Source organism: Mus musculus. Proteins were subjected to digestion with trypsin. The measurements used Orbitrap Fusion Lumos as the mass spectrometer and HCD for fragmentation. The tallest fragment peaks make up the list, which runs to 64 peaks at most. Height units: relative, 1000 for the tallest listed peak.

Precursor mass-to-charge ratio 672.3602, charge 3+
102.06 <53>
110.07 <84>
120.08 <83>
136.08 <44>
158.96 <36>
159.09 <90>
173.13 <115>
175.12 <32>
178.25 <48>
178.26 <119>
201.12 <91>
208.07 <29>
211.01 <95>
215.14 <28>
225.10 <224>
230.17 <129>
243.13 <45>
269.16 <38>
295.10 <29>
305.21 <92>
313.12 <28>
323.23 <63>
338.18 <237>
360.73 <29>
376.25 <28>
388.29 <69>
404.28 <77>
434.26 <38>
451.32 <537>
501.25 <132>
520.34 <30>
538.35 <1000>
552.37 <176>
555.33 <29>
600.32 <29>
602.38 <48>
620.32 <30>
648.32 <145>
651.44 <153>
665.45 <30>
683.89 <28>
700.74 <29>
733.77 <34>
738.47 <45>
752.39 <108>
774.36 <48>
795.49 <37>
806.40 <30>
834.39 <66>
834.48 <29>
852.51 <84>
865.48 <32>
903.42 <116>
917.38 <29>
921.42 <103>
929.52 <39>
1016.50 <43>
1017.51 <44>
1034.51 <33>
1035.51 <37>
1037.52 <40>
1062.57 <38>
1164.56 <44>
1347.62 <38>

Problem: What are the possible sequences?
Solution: SHIYFWSLEGGSLSK(+304.21)
Match probability: 99%
Alternatives: none in contention

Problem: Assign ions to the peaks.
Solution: 451.32 y1, 538.35 y2, 651.44 y3, 738.47 y4, 795.49 y5, 852.51 y6, 225.10 b2, 338.18 b3, 501.25 b4, 648.32 b5, 834.39 b6, 921.42 b7, 1034.51 b8, 520.34 y2-H2O, 360.73 y4-H2O++, 903.42 b7-H2O, 1016.50 b8-H2O, 620.32 a5, 806.40 a6, 173.13 internal SL-CO, 201.12 internal SL, 215.14 internal LE-CO, 243.13 internal LE, 102.06 immonium E, 110.07 immonium H, 120.08 immonium F, 136.08 immonium Y, 159.09 immonium W, 305.21 intact tag, 1017.51 b8-H2O M+1, 1035.51 b8 M+1

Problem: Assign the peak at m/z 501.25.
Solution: The ion at m/z 501.25 is b4, corresponding to the first 4 residues (SHIY), charge 1+.

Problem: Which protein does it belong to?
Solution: Echinoderm microtubule-associated protein-like 2 (Eml2, Q7TNG5), residues 227 to 241.

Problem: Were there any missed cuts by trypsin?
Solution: There are none.